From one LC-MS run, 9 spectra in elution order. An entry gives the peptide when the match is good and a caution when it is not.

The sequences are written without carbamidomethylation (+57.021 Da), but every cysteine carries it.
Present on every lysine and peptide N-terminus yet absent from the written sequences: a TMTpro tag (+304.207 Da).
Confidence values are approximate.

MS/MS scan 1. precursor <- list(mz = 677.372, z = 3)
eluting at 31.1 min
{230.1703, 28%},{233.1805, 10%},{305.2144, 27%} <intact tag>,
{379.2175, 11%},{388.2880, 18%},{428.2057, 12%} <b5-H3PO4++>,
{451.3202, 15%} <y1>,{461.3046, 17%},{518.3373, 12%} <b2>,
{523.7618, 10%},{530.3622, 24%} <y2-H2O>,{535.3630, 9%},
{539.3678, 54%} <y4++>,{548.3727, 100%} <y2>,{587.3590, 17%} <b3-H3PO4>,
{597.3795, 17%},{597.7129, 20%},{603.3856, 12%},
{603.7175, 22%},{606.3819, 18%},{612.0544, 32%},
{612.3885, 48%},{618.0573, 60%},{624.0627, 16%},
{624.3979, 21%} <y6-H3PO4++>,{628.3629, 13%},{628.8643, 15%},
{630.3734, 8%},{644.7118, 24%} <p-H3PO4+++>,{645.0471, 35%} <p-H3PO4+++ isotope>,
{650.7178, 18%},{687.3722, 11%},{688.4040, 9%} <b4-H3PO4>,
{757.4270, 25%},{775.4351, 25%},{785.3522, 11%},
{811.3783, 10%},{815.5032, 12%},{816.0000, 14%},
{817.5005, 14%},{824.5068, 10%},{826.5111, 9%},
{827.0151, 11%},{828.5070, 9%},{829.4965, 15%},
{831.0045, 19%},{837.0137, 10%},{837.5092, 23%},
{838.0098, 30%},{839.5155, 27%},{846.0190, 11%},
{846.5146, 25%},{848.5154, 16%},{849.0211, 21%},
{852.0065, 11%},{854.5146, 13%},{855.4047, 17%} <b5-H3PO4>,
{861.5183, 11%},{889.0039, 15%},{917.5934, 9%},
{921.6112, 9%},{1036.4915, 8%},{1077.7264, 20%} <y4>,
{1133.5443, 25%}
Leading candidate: GRS[Phospho]TS[Phospho]PKPK 0.90; alternatively GRST[Phospho]S[Phospho]PKPK 0.10
The peaks do not settle the modification site.

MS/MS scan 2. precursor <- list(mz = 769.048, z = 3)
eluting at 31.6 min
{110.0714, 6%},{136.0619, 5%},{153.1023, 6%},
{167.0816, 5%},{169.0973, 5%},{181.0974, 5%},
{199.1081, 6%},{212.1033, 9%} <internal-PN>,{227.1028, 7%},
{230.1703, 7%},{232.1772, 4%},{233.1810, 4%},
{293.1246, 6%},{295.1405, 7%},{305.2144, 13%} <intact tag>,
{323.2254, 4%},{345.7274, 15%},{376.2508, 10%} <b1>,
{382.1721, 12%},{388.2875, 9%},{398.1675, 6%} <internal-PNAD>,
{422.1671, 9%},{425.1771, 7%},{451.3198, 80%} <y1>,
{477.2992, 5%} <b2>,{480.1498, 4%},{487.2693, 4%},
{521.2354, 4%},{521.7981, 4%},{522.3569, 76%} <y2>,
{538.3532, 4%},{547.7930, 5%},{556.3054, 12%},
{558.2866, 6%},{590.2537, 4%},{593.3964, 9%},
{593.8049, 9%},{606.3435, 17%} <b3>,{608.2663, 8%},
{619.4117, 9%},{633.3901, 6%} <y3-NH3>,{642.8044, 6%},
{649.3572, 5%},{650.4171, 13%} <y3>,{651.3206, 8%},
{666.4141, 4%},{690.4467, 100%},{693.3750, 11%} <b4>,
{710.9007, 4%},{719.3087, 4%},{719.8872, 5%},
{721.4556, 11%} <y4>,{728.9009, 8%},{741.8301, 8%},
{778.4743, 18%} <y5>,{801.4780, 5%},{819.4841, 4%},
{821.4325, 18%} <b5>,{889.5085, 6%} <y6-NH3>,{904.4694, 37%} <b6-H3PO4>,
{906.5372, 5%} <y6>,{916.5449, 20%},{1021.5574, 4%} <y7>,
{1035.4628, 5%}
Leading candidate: ATESQT[Phospho]PNADQGAQAK 0.99

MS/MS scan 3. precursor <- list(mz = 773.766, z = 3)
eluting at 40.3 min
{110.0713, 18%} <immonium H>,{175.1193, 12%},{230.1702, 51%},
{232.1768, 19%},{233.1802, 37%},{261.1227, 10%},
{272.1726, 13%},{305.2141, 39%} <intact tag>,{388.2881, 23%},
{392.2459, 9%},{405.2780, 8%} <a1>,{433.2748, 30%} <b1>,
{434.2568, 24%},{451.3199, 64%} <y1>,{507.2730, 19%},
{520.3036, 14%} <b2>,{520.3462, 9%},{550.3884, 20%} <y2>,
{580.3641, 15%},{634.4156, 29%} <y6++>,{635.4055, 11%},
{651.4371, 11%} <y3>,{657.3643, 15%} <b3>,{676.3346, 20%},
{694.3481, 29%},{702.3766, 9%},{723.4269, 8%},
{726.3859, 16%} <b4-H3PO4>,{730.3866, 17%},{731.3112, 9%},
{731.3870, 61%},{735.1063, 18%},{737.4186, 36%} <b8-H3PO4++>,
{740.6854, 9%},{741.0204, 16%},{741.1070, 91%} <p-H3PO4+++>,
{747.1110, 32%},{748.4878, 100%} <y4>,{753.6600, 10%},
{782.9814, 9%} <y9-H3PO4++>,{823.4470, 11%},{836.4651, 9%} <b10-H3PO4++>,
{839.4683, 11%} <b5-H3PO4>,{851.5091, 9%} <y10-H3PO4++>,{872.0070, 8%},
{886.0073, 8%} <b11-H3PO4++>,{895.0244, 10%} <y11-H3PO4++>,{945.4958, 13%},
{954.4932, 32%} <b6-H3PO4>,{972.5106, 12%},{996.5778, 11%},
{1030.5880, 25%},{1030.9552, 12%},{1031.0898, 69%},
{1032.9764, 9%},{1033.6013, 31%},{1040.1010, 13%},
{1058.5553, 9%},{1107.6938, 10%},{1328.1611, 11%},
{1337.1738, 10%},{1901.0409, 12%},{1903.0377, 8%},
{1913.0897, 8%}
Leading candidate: QSHS[Phospho]LDSKPTVK 0.98

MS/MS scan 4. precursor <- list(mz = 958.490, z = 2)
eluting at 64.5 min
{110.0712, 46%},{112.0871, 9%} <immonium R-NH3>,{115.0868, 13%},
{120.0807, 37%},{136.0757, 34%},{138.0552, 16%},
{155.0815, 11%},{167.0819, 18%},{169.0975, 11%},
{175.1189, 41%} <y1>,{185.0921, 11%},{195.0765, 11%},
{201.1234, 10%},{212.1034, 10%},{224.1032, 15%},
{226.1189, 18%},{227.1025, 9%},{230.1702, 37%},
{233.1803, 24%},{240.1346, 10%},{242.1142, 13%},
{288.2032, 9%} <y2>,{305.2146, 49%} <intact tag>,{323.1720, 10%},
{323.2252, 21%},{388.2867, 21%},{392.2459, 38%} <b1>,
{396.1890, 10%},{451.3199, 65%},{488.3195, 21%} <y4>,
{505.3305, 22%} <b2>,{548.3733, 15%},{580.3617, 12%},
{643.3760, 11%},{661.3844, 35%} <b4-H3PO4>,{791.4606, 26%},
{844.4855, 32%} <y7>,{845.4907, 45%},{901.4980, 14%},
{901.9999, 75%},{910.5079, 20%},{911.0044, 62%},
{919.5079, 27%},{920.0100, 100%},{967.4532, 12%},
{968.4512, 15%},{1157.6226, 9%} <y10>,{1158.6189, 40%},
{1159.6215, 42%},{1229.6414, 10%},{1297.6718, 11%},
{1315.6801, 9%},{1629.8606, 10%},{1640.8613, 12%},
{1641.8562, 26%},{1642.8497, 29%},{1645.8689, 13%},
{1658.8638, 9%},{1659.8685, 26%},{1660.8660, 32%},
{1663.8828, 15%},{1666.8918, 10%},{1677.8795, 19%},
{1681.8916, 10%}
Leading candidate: SLSS[Phospho]PTDNLELSLR 0.75; alternatively SLS[Phospho]SPTDNLELSLR 0.15
The peaks do not settle the modification site.

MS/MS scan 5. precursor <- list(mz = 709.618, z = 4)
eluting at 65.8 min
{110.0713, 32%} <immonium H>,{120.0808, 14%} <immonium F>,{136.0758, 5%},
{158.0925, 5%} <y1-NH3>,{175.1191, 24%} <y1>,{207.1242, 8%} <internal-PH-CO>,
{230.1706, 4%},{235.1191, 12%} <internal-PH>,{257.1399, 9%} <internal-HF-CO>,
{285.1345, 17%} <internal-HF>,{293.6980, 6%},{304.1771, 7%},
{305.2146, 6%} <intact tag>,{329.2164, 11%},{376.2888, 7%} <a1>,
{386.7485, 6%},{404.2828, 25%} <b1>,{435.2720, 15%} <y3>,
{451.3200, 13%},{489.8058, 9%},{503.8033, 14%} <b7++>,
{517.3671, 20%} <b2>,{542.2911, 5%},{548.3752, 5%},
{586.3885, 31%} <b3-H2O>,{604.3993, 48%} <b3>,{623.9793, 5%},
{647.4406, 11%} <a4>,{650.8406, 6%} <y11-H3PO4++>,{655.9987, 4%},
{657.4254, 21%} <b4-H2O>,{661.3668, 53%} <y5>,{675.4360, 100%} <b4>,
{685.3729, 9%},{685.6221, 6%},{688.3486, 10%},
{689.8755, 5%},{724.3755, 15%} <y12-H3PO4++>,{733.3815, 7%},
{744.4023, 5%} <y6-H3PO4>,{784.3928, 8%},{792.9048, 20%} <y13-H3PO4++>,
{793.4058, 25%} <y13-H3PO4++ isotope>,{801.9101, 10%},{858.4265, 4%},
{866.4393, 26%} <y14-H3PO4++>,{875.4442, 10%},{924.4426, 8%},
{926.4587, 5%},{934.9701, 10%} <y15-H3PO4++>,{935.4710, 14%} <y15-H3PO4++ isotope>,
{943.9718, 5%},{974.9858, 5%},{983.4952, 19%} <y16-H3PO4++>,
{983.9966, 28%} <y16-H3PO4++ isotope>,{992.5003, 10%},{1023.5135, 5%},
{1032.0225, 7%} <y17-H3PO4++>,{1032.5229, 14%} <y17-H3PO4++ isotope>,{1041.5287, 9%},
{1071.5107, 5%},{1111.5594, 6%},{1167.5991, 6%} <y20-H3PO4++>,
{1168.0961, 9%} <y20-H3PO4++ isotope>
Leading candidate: VLSAPPHFHFGQTNRT[Phospho]PEFLR 0.95

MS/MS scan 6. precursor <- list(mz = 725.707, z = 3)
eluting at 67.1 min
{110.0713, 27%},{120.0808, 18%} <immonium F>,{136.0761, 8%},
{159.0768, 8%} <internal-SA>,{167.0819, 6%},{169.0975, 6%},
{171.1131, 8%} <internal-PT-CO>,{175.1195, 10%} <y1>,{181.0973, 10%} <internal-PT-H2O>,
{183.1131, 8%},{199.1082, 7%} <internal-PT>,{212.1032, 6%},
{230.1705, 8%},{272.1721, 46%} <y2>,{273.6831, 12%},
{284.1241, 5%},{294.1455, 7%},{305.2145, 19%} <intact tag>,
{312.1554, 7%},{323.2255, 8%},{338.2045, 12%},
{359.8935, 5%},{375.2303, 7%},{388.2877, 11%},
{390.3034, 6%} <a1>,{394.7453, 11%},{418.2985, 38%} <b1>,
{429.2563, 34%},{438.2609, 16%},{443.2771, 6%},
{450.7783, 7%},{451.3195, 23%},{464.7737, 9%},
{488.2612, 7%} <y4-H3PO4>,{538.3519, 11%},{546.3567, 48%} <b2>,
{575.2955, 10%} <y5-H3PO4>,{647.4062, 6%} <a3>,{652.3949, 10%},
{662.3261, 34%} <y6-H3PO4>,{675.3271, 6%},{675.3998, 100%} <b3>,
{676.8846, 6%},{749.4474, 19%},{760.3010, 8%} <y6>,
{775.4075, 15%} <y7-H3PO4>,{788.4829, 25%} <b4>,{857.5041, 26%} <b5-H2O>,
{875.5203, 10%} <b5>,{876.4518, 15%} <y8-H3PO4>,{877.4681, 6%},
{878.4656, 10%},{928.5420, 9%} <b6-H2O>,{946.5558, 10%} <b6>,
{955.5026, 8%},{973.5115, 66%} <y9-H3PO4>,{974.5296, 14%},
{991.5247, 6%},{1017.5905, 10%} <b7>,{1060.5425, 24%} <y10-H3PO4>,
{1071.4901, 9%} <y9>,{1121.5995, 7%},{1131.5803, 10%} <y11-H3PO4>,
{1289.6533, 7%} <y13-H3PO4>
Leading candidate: LQELSAASPTISSFS[Phospho]PR 0.98

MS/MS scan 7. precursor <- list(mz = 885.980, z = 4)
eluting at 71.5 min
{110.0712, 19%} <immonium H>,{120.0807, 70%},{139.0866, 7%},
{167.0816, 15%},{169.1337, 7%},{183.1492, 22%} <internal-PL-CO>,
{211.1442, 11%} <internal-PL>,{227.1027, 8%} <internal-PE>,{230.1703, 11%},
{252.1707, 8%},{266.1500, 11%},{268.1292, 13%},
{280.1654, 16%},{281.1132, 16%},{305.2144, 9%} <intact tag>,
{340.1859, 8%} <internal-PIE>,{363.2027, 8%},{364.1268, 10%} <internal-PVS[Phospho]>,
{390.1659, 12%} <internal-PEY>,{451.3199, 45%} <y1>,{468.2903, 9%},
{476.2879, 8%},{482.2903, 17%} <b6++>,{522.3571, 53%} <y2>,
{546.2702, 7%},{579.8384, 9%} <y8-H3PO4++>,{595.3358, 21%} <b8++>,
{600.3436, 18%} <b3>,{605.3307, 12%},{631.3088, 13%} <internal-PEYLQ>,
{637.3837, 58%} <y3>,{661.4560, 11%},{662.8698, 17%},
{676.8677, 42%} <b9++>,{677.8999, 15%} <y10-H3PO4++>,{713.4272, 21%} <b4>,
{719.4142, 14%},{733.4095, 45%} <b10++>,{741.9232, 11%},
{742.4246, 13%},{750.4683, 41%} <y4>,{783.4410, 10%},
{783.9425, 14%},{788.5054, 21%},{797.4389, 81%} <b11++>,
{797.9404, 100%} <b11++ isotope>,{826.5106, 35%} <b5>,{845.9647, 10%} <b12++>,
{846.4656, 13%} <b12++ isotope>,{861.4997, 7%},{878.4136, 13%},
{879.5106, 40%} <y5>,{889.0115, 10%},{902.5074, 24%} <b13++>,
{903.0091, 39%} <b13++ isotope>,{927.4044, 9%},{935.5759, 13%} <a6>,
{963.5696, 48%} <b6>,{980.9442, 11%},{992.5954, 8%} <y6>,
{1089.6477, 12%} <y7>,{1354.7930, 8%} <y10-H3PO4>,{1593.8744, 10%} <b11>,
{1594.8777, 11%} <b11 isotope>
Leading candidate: TGHILHPEYLQPLPSTPVS[Phospho]PIELDAK 0.98

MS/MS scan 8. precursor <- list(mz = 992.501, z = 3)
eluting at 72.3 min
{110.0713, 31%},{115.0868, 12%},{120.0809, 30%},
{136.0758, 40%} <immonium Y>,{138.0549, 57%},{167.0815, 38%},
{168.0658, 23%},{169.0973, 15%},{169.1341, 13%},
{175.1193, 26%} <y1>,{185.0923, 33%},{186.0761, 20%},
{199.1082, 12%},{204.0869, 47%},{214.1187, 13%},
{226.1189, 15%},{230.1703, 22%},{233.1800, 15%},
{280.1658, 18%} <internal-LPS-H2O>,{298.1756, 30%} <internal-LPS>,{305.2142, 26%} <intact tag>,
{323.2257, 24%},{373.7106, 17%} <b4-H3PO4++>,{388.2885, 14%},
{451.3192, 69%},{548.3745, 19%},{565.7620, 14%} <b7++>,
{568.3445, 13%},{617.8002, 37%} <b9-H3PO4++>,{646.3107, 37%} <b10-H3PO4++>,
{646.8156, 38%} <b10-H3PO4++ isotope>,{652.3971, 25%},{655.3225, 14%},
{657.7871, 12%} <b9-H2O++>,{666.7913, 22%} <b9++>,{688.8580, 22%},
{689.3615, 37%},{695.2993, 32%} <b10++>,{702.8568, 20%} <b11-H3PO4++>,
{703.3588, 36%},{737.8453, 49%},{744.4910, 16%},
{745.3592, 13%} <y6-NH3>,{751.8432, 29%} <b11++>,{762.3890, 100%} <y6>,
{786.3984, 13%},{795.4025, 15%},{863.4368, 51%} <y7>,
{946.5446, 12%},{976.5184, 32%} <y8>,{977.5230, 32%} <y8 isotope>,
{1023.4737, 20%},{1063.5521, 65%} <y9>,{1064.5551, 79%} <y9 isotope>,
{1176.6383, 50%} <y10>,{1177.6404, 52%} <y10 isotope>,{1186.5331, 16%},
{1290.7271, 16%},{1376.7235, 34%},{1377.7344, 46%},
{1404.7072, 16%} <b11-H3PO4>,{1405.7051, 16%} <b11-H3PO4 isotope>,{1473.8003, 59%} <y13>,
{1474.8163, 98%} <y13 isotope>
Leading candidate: RSS[Phospho]EASQSDGLPSLLSLTPAQQYR 0.50; alternatively RS[Phospho]SEASQSDGLPSLLSLTPAQQYR 0.30; alternatively RSSEAS[Phospho]QSDGLPSLLSLTPAQQYR 0.05
The peaks do not settle the modification site.

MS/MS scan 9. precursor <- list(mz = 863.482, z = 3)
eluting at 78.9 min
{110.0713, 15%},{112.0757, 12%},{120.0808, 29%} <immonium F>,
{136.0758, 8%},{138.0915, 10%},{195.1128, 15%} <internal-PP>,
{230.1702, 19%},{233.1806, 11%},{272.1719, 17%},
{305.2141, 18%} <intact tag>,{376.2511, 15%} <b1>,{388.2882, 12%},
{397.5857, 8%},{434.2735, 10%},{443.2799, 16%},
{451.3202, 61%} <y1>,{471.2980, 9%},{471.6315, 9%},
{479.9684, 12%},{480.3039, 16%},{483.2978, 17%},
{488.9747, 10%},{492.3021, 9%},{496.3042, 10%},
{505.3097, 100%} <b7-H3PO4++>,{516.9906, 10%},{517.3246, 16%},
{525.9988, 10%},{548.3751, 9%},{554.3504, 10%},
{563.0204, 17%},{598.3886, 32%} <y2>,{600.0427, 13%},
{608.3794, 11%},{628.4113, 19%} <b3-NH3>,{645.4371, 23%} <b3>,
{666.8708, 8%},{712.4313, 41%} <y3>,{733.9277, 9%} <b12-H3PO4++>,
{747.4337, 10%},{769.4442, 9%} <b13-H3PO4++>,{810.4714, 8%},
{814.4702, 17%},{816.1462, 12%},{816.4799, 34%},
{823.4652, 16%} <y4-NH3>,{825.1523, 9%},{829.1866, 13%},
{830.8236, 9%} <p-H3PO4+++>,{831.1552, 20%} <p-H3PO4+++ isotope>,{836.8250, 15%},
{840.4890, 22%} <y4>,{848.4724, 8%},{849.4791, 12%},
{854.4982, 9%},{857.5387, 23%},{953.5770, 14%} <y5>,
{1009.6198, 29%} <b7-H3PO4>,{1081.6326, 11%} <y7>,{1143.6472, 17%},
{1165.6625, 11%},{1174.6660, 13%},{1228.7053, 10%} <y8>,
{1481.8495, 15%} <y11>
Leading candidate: ALRPPTS[Phospho]PGVFGALQNFK 0.95

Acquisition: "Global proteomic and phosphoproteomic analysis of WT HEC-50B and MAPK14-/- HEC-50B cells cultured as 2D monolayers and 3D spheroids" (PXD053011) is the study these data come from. Sample from Homo sapiens. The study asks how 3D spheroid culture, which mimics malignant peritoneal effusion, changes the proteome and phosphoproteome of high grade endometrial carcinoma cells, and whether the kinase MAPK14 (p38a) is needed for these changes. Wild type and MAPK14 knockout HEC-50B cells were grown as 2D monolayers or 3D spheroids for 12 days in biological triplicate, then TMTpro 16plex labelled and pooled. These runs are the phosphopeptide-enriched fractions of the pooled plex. Conditions of this sample: strain: HEC-50B; material: cells; time: 12 days culture; extract: phosphopeptides (Fe-NTA enrichment); mixed conditions: wild type and MAPK14 knockout, 2D monolayer and 3D spheroid; fraction: 2. Proteins were proteolysed with trypsin. The measurements used Orbitrap Exploris 480 as the mass spectrometer and HCD for fragmentation.